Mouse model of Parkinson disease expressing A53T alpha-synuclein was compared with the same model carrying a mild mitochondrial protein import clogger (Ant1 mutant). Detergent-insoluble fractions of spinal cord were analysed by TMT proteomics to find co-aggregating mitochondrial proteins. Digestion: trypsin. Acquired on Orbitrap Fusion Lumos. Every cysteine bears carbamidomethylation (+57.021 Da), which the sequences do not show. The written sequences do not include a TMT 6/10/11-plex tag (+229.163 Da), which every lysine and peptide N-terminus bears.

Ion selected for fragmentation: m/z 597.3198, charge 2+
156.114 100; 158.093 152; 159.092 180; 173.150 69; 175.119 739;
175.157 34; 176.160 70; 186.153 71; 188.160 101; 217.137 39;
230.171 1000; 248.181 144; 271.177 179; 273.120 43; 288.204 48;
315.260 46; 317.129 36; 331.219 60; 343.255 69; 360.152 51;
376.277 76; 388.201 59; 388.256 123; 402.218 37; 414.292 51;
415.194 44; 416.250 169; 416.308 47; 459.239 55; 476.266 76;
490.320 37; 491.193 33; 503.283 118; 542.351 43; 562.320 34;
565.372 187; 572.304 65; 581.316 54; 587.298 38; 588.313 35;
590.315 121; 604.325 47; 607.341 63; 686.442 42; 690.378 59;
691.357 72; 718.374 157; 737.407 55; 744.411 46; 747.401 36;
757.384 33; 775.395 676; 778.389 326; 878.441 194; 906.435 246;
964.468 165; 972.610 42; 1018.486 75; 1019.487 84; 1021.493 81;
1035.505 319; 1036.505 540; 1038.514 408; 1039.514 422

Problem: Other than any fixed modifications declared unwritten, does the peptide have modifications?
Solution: No modification to report.

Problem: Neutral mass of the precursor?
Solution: 1192.625 Da, from (m/z − 1.00728) × 2.

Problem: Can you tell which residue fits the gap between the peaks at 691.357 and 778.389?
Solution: The gap equals 87.032 and corresponds to serine (S), which has a residue mass of 87.032.

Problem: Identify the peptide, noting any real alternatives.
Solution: WSSQGMLR (confidence 99%)

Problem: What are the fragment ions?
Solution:
m/z 175.12: y1
m/z 288.20: y2
m/z 476.27: y4
m/z 604.33: y5
m/z 691.36: y6
m/z 778.39: y7
m/z 416.25: b1
m/z 503.28: b2
m/z 590.32: b3
m/z 718.37: b4
m/z 775.40: b5
m/z 906.44: b6
m/z 158.09: y1-NH3
m/z 271.18: y2-NH3
m/z 402.22: y3-NH3
m/z 459.24: y4-NH3
m/z 587.30: y5-NH3
m/z 572.30: b3-H2O
m/z 757.38: b5-H2O
m/z 388.26: a1
m/z 562.32: a3
m/z 690.38: a4
m/z 747.40: a5
m/z 878.44: a6
m/z 588.31: precursor-H2O++
m/z 273.12: int. SQG
m/z 317.13: int. QGM
m/z 360.15: int. SSQG
m/z 159.09: imm. W
m/z 230.17: tag ion

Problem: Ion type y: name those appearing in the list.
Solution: y1, y2, y4, y5, y6 and y7.

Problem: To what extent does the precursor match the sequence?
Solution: Computed m/z 597.3186, giving +2.1 ppm error.

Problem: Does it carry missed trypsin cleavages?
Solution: No site was missed.